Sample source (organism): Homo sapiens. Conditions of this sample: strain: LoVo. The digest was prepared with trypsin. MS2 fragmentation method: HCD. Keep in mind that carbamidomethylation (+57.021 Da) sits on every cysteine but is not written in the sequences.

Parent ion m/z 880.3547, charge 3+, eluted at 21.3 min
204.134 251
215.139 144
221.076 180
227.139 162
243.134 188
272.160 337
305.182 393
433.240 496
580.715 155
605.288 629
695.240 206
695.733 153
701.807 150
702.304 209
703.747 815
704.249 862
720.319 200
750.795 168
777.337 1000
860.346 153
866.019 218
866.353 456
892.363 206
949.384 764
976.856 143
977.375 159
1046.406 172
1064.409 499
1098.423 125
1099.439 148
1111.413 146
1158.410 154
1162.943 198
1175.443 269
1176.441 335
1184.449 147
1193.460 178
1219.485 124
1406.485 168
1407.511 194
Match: [Carbamyl]-SALEDKERDEDDEDGDGDGDGATGK
Chance of being right: 0.99
Other candidates: none
Formula: C100H155N31O53
Theoretical neutral mass: 2638.0386 Da
Share of listed intensity explained: 70%
Peak assignments:
y2: 204.134
y3: 305.182
y5: 433.240
y7: 605.288
y8: 720.319
y9: 777.337
y10: 892.363
y11: 949.384
y12: 1064.409
y13: 1193.460
y19 2+: 976.856
y21 2+: 1098.423
y22 2+: 1162.943
y23 2+: 1219.485
y8-H2O: 702.304
y13-H2O: 1175.443
y15-NH3: 1406.485
y15-NH3 2+: 703.747
int LE-CO: 215.139
int LE: 243.134
y15-NH3 2+ isotope: 704.249
y13-H2O isotope: 1176.441